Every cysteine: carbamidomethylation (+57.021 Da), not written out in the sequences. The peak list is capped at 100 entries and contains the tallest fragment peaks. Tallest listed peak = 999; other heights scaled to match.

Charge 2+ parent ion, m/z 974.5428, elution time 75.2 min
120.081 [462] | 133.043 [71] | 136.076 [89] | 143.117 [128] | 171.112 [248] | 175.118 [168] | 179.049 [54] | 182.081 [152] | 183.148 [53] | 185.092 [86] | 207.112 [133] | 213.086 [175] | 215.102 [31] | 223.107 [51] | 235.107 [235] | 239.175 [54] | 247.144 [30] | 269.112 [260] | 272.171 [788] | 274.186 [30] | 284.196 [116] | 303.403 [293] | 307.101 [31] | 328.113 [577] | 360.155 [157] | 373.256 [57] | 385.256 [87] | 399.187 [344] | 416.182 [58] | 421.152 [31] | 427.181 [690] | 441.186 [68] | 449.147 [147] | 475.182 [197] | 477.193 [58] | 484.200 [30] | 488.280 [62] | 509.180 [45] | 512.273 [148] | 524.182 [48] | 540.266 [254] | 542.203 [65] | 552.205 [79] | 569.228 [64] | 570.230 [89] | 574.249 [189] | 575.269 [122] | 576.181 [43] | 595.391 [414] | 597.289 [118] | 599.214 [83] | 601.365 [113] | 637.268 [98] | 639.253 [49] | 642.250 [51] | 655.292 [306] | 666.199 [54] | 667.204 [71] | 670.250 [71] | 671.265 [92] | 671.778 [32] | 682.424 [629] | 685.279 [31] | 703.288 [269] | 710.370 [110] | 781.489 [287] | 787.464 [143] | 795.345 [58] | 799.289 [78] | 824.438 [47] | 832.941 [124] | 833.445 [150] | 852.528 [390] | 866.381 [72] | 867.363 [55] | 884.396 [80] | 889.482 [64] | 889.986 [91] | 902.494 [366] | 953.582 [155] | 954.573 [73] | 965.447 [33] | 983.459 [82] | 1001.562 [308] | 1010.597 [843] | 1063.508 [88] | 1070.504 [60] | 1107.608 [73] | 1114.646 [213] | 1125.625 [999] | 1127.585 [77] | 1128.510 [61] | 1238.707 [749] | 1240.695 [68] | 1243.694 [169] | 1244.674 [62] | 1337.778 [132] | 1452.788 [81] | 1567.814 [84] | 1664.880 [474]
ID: GIIPDDVIDGTAVSPLIPR [very strong, 99%]
PTMs: none
Cleavages seen: 16 of 18
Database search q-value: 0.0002
Residues whose order the peaks leave open: G1-I2, P15-L16
Explained peaks: 143.117 -> a2; 171.112 -> b2; 175.118 -> y1; 185.092 -> SP internal; 213.086 -> PD internal; 215.102 -> DV internal; 272.171 -> y2; 284.196 -> b3; 328.113 -> PDD internal; 385.256 -> y3; 427.181 -> PDDV internal; 540.266 -> PDDVI internal; 595.391 -> y5; 655.292 -> PDDVID internal; 682.424 -> y6; 710.370 -> b7; 781.489 -> y7; 824.438 -> y16-17^2; 832.941 -> y16^2; 833.445 -> y16^2+i; 852.528 -> y8; 889.482 -> y17^2; 889.986 -> y17^2+i; 953.582 -> y9; 1010.597 -> y10; 1107.608 -> y11-18; 1125.625 -> y11; 1238.707 -> y12; 1337.778 -> y13; 1452.788 -> y14; 1567.814 -> y15; 1664.880 -> y16

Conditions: The sample was digested using trypsin. Note that fragmentation was by HCD.